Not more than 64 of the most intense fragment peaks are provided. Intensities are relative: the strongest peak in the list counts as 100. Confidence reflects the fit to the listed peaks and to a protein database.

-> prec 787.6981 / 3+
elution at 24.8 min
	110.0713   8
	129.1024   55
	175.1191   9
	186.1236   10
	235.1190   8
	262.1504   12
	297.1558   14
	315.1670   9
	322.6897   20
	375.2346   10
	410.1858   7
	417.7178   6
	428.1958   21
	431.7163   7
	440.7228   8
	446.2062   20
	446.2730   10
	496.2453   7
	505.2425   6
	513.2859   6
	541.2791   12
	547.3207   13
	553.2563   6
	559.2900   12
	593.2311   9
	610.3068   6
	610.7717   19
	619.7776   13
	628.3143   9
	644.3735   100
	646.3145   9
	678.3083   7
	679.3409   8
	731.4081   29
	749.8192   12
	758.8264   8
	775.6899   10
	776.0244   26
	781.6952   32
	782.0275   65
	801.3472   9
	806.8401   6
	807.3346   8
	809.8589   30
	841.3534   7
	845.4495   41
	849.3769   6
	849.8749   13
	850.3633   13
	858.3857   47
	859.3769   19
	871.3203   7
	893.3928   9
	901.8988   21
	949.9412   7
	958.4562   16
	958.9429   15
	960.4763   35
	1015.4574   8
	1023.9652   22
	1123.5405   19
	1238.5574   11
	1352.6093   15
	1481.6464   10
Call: EGKMLSPHENDYDNSPTALSR [0.99]
Precursor error: +0.9 ppm | Measured neutral mass: 2360.072 Da
Peak annotations: y1 +R (175.1191); y2 +S (262.1504); y3 +L (375.2346); y4 +A (446.2730); y5 +T (547.3207); y6 +P (644.3735); y6^2+ (322.6897); y7 +S (731.4081); y8 +N (845.4495); y9 +D (960.4763); y12 +NDY (1352.6093); y13 +E (1481.6464); y14^2+ +H (809.8589); y15^2+ +P (858.3857); y16^2+ +S (901.8988); y17^2+ +L (958.4562); y18^2+ +M (1023.9652); b3 +EGK (315.1670); b4 +M (446.2062); b5 +L (559.2900); b6 +S (646.3145); b8^2+ +PH (440.7228); b9^2+ +E (505.2425); b11 +ND (1238.5574); b11^2+ (619.7776); b13^2+ +YD (758.8264); y14-17^2+ (801.3472); y15-18^2+ (849.3769); y15-17^2+ (849.8749); y16-17^2+ (893.3928); y17-17^2+ (949.9412); y18-17^2+ (1015.4574); b3-18 (297.1558); b4-18 (428.1958); b5-18 (541.2791); b6-18 (628.3143); b8-18^2+ (431.7163); b9-18^2+ (496.2453); b10-18^2+ (553.2563); b11-18^2+ (610.7717); b13-18^2+ (749.8192); b14-18^2+ (806.8401); b14-17^2+ (807.3346); b15-18^2+ (850.3633); precursor-18^3+ (781.6952); precursor-17^3+ (782.0275); int(GK) (186.1236); int(PH) (235.1190); int(PHEND) (593.2311); imm(H) (110.0713)

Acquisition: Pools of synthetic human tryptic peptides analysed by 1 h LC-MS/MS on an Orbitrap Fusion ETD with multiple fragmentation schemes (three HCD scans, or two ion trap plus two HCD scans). Sample conditions: run type: standard. Peptide fragmentation: HCD. No biological sample was used; the peptides were synthesised.